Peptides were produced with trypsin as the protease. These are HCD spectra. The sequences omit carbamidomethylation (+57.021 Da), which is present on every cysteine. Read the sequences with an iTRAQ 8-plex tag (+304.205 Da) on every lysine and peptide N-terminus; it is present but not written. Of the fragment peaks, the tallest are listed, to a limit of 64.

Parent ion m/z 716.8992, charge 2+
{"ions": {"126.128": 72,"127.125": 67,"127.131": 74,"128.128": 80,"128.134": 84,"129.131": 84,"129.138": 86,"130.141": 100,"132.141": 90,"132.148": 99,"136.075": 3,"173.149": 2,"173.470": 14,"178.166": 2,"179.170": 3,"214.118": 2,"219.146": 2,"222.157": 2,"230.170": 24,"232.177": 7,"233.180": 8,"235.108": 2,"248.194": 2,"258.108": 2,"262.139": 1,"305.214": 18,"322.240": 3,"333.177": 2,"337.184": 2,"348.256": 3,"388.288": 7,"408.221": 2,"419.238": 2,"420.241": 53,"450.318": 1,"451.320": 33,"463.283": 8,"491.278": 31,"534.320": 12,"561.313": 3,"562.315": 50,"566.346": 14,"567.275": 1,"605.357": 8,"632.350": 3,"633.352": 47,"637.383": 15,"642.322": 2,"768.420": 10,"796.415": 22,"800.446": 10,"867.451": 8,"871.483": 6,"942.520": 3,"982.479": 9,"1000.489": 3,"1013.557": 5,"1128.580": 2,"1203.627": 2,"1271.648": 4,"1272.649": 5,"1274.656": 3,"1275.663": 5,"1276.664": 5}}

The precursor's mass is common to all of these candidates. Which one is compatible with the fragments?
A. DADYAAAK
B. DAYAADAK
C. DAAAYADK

Select C (DAAAYADK). The b and y ion matches total 6 for A, 8 for B and 14 for C.

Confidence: high, 99%
Annotation: imm. Y (136.075), AAA internal (214.118), intact tag (305.214), b1 (420.241), y1 (451.320), a2 (463.283), b2 (491.278), a3 (534.320), b3 (562.315), y2 (566.346), a4 (605.357), b4 (633.352), y3 (637.383), a5 (768.420), b5 (796.415), y4 (800.446), b6 (867.451), y5 (871.483), y6 (942.520), b7 (982.479), y7 (1013.557)